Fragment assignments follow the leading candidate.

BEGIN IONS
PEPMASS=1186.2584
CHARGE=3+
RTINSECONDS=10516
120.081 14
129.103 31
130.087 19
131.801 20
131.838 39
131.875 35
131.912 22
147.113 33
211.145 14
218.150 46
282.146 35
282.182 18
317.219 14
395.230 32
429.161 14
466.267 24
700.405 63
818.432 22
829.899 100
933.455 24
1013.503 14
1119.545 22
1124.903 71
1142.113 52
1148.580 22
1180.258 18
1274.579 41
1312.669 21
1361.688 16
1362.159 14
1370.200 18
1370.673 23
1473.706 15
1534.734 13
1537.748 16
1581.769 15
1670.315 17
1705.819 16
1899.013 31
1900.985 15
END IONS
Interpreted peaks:
147.113  y1
218.150  y2
317.219  y3
818.432  y8
933.455  y9
1274.579  y12
829.899  y15++
1119.545  y20++
1581.769  y28++
1124.903  y30+++
1148.580  y31+++
282.146  b3
395.230  b4
466.267  b5
1899.013  b17
1142.113  b20++
1312.669  b23++
1370.200  b24++
1534.734  b27++
1670.315  b30++
129.103  y1-H2O
130.087  y1-NH3
1473.706  y26-NH3++
1537.748  y27-NH3++
1180.258  prec-H2O+++
211.145  internal PL
282.182  internal APL
Assignment: [+42.0106]-AAPLAQQLEELLNPRPDLRDPEDDAEEATVAK - fairly high
Modified residues: acetylation on the N-terminus; Molecular formula: C152H246N42O56; Precursor mass error: -4.5 ppm; Intensity explained: 72%; Cleavages seen: 14 of 31; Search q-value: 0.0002; Order not fixed by the main ion series: Q6-L12, N13-D17, L18-D20, P21-D23, A25-E27, A28-T29

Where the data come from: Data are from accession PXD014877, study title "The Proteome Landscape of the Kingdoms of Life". Automated in-StageTip (PreOmics iST) lysis, reduction and alkylation at 95 °C, trypsin/LysC digestion; eukaryotic peptides fractionated into 8 high-pH reversed-phase fractions; nanoLC on uPAC micropillar columns, label-free DDA on Q Exactive HF-X. Sample conditions: organism: Gallus gallus; fraction: high-pH fraction 7. Protein cleavage by trypsin. How were the ions fragmented? By HCD.